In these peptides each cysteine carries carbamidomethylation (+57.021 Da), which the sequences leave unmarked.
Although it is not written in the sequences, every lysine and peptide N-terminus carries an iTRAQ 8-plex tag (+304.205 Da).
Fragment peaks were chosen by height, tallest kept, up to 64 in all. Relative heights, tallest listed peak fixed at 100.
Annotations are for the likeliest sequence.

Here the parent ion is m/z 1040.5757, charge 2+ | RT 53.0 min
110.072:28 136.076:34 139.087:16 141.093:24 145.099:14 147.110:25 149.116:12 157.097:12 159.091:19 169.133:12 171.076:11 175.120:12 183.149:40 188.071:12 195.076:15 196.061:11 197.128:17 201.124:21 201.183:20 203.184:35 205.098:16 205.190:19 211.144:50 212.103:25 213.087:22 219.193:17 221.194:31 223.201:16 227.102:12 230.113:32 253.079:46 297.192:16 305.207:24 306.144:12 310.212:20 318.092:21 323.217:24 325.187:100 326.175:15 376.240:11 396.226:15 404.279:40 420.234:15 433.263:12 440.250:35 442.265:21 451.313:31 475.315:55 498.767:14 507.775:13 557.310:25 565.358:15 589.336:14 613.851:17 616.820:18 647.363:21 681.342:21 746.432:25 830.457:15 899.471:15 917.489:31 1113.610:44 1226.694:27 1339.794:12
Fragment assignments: y2 230.113; y4 440.250; b1 404.279; b2 475.315; b5 830.457; b6 917.489; b8 1113.610; b9 1226.694; y2-18 212.103; y2-17 213.087; y3-18 325.187; y3-17 326.175; b6-18 899.471; internal-PVL 310.212; internal-APLN 396.226
Peptide matches:
  VAPEESPVLLTEAPLNP (confident)
Modified residues: only the fixed ones
Elemental formula: C87[13C]7H154N21[15N]O30
Calculated monoisotopic mass: 2079.1406 Da
Mass error: -1.8 ppm
Explained intensity: 33%
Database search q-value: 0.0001
Peptide ends: one end was not made by the enzyme
Residues the ladder does not order: P3-E5, P7-V8, L10-A13, P14-L15, N16-P17

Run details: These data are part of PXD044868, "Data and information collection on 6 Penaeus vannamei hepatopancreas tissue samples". The sample comes from Penaeus vannamei. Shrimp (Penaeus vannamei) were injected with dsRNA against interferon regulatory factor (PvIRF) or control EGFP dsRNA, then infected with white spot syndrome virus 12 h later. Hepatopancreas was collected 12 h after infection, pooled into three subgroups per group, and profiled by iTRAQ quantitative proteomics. The digesting enzyme was trypsin. Mass spectrometer used: Q Exactive HF.